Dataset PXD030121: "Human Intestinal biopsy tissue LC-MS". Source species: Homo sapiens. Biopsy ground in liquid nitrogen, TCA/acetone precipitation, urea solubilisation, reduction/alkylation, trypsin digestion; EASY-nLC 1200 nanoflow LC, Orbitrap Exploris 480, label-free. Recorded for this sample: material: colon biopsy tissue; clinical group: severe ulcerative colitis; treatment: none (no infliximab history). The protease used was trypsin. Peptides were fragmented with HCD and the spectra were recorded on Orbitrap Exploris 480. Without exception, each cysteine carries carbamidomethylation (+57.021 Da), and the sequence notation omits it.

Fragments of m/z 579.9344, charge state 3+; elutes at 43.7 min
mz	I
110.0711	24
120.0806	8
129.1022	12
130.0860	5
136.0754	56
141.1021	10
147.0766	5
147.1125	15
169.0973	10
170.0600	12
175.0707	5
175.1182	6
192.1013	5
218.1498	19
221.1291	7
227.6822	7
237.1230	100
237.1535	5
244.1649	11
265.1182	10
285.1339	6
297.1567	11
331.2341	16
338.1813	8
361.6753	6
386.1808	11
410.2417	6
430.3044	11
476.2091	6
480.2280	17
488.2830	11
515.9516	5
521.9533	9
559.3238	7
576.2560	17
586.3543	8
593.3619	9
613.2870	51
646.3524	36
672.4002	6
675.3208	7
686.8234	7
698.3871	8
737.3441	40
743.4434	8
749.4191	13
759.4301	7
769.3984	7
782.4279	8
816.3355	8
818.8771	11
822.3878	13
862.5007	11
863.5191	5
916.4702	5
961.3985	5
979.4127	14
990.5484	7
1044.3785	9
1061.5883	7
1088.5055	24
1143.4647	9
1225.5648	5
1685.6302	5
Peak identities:
y1: 147.1125
y2: 218.1498
y3: 331.2341
y4: 430.3044
y5: 593.3619
y9: 1088.5055
y10: 1225.5648
y10 2+: 613.2870
y11 2+: 686.8234
y12 2+: 737.3441
y13 2+: 818.8771
b2: 265.1182
y1-H2O: 129.1022
y1-NH3: 130.0860
a2: 237.1230
int(FH): 285.1339
int(TFH): 386.1808
imm. H: 110.0711
imm. F: 120.0806
imm. Y: 136.0754
Best hit: TYTFHGDCYYVLAK (confident, 99%)
Modified residues: only the fixed ones | Calculated monoisotopic mass: 1736.7868 Da | Matched intensity: 53% | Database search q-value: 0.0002 | Protein match: Mucin-2 (MUC2, Q02817) | Neutral mass: 1736.781 Da